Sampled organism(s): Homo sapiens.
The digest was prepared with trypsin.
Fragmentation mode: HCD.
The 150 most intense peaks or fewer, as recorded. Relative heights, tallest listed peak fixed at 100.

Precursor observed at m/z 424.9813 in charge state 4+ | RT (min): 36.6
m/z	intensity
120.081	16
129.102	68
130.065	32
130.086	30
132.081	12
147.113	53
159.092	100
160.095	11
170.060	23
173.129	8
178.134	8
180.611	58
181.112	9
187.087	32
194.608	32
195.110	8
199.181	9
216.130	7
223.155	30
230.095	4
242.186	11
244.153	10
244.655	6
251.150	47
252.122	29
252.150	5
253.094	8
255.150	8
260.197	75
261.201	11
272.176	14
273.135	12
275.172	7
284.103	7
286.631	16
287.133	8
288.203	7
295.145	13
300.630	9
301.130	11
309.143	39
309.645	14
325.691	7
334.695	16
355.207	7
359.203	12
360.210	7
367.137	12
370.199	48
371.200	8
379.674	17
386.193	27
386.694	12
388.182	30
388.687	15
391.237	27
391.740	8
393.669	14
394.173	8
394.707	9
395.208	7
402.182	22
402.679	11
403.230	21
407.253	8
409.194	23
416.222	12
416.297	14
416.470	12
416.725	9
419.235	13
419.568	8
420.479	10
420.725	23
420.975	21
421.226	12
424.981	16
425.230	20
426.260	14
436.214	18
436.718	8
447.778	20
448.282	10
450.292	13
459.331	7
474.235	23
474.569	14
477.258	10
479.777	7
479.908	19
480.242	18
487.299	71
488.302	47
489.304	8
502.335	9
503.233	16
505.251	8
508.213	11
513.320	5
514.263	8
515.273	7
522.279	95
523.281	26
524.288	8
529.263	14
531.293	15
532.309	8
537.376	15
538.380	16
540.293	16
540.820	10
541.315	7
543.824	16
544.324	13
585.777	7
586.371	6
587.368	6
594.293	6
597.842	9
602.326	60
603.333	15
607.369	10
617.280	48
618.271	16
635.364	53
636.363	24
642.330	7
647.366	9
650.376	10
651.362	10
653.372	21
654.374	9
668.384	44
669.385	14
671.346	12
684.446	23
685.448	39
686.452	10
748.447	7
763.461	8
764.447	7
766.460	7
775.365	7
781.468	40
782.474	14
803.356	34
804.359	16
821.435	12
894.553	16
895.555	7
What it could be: {"HLHDNWILHRDLK": 0.99}
Modified residues: none
Explained intensity: 52%
Bond coverage: 9 of 12
Measured neutral mass: 1695.896 Da
Fragment annotation: imm W 159.092, int. LHRD 522.279, y2 260.197, y1-H2O 129.102, y1 147.113, b5 617.280, b3-H2O 370.199, b2 251.150, y5 668.384, y6 781.468, b5++ 309.143, b6 803.356, b3++ 194.608, y1-NH3 130.086, a2 223.155, b4++ 252.122, y6++ 391.237, int. LHRD iso1 523.281, parent-NH3++++ 420.725, int. HRD 409.194, b6++ 402.182, parent-NH3++++ iso1 420.975, y7++ 447.778, parent++++ iso1 425.230, b11+++ 479.908, b11+++ iso1 480.242, y5++ 334.695, parent++++ 424.981, y7 894.553, b6 iso1 804.359, b4 503.233, y6 iso1 782.474, b6-NH3++ 393.669, y5 iso1 669.385, b5++ iso1 309.645, int. HDN 367.137, parent-NH3++++ iso2 421.226, int. NW-CO 273.135, imm W iso1 160.095, y2-H2O 242.186, int. NW 301.130, y2 iso1 261.201, y5-H2O 650.376, parent-H2O++++ 420.479, y8++ 540.820, y7++ iso1 448.282, y5-NH3 651.362, y9++ 597.842, b5-NH3++ 300.630, int. LHRD iso2 524.288, int. HD 253.094, b3-H2O iso1 371.200, b3++ iso1 195.110, y6-H2O 763.461, b6-NH3++ iso1 394.173, y6++ iso1 391.740, int. LHR 407.253, y8-NH3++ 532.309, y7 iso1 895.555, y5-H2O++ 325.691, y6-NH3 764.447, a6 775.365, y4-H2O 513.320